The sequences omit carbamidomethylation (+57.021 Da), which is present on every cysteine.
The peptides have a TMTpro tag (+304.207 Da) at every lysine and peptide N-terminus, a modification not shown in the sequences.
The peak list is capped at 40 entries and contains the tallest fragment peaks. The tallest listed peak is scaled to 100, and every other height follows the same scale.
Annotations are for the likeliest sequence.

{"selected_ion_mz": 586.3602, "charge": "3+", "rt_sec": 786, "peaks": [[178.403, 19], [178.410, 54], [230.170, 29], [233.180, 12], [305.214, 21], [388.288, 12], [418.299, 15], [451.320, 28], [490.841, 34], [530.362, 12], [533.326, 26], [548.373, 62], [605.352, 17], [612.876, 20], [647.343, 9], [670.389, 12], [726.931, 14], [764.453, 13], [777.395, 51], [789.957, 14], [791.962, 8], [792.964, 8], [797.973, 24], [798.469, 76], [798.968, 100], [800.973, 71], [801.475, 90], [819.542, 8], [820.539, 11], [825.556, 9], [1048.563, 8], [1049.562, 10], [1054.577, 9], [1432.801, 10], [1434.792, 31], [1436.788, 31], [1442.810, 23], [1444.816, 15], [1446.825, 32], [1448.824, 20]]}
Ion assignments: y(1) 451.320, y(2) 548.373, y(3)^2 490.841, y(5)^2 612.876, y(6)^2 670.389, b(1) 418.299, b(2) 533.326, b(4) 777.395, b(5)^2 605.352, y(2)-18 530.362, whole tag 305.214
Top candidate: LN[+0.9840]EDKPK 99%
PTMs: deamidation on N2
Chemical formula: C60[13C]21H136N12[15N]6O23
Monoisotopic mass: 1756.0552 Da
Precursor error: +2.0 ppm
Explained intensity: 28%
Bond coverage: 5 of 6
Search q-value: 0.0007
Organism: Homo sapiens
Precursor neutral mass: 1756.059 Da

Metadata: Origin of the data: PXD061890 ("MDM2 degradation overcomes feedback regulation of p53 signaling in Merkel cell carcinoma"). Species of origin: Homo sapiens. Proteins were subjected to digestion with trypsin. Instrument: Orbitrap Fusion Lumos (fragmentation by HCD).